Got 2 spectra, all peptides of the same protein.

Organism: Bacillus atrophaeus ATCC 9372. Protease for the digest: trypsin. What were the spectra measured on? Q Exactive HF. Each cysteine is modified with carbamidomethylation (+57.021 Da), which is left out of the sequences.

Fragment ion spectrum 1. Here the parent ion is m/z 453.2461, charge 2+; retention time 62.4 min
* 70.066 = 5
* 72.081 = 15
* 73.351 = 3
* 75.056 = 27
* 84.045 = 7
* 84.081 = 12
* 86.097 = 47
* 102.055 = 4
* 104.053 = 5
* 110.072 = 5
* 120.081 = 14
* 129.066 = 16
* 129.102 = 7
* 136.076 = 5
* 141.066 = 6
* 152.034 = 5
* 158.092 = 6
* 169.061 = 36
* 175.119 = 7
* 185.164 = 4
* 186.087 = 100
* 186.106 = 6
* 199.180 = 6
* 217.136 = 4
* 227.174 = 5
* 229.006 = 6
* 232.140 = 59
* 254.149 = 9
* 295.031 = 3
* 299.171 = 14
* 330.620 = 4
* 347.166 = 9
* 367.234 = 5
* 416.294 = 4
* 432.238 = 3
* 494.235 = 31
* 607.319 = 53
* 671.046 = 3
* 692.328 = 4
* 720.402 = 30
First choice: GQILFDGR [99%]
Labelled peaks: 186.087 b2; 232.140 y2; 607.319 y5; 86.097 L/I immonium; 169.061 b2-NH3; 494.235 y4; 720.402 y6; 120.081 F immonium; 299.171 b3; 347.166 y3; 84.045 Q-NH3 immonium; 175.119 y1; 199.180 internal IL-CO; 158.092 a2; 227.174 internal IL

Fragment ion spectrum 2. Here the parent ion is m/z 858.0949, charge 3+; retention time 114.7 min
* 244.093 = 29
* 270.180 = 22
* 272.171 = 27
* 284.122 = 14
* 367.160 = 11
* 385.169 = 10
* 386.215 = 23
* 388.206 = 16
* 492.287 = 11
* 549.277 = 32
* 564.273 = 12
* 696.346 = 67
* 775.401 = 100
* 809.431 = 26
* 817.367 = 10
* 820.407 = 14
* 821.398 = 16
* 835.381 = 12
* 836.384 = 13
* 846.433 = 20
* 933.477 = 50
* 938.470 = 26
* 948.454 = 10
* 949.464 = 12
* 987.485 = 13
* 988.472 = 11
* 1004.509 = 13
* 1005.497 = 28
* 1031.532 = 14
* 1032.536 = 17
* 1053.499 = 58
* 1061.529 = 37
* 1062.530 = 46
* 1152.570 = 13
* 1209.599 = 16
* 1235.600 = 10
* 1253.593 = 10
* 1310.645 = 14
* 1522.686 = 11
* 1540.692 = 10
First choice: VAVMYAGQIVETGTVDEIFYNPR [99%]
Labelled peaks: 696.346 y5; 1053.499 y8; 933.477 b9; 549.277 y4; 272.171 y2; 809.431 y6; 938.470 y7; 386.215 y3; 270.180 b3; 1032.536 b10; 1310.645 y11; 820.407 b8; 1152.570 y9; 1235.600 y10-H2O

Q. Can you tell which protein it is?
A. Oligopeptide ABC transporter ATP-binding protein (BATR1942_03365, A0ABM5LUV5).

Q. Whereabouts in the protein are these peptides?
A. GQILFDGR (68-75), VAVMYAGQIVETGTVDEIFYNPR (226-248).

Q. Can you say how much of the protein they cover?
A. 31 of the 355 residues, or 9%.